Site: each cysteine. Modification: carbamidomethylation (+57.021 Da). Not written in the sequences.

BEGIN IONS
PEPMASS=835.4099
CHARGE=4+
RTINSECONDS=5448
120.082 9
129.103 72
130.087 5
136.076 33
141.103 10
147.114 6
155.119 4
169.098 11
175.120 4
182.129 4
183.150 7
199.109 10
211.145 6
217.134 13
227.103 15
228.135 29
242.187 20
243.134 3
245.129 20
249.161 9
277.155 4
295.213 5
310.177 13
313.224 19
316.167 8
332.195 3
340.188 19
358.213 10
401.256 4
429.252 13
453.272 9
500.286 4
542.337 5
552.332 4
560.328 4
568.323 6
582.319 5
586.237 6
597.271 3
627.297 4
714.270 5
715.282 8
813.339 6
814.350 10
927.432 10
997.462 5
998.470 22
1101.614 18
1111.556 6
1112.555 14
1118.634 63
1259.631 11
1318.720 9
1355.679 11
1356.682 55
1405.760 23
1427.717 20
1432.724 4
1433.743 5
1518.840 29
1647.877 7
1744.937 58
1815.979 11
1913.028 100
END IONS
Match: LYYYDEPLEYTTGNAIPHGNPDWILANAK - toss-up
Observed mass: 3337.610 Da
Fragment annotation:
- y_1, 147.11
- y_3, 332.20
- y_13, 1432.72
- b_2, 277.16
- y_1-18, 129.10
- y_1-17, 130.09
- a_2, 249.16
- imm(Y), 136.08

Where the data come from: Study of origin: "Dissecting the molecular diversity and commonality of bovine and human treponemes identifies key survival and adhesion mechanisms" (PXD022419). Sample details: organism: Treponema sp. T19; material: cell pellet. For digestion, trypsin was used. The spectra were recorded on Q Exactive.